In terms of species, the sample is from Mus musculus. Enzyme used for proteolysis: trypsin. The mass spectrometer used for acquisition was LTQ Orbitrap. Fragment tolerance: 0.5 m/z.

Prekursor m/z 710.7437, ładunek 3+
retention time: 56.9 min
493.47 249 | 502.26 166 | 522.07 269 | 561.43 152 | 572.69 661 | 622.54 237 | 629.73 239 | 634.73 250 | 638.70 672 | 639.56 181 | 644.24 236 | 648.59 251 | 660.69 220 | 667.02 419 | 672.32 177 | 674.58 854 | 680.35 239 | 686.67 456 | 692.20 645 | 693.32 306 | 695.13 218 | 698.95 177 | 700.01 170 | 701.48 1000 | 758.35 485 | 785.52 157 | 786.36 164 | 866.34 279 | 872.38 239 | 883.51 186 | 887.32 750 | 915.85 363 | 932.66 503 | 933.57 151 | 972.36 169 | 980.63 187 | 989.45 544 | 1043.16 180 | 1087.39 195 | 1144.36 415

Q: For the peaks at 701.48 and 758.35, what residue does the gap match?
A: gap=56.87; residue=glycine (G); residue mass=57.02

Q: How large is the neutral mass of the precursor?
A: The value is 2129.209 Da, the product of (m/z − 1.00728) and 3.

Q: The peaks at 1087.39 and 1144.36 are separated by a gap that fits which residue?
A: The step is 56.97; glycine (G) has residue mass 57.02 and matches it.

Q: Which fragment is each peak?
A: 502.26: y4 | 701.48: y6 +AQ | 758.35: y7 +G | 887.32: y8 +E | 522.07: y10(2+) +GV | 629.73: y12(2+) +SQ | 680.35: y13(2+) +T | 785.52: y15(2+) +PL | 866.34: y16(2+) +R[+6.0201] | 915.85: y17(2+) +V | 972.36: y18(2+) +L | 872.38: b8 | 1087.39: b10 +SQ | 1144.36: b11 +G | 572.69: b11(2+) | 686.67: b13(2+) +VE | 883.51: b17(2+) | 932.66: b18(2+) +V | 989.45: b19(2+) +I | 980.63: b19-18(2+) | 622.54: b12(2+) or b18(3+)

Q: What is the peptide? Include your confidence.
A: DALVR[+6.0201]PLTSQGVEGAQHVIK[+6.0201] (very strong, 99%)

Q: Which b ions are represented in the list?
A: b8, b10, b11, b13, b17, b18 and b19.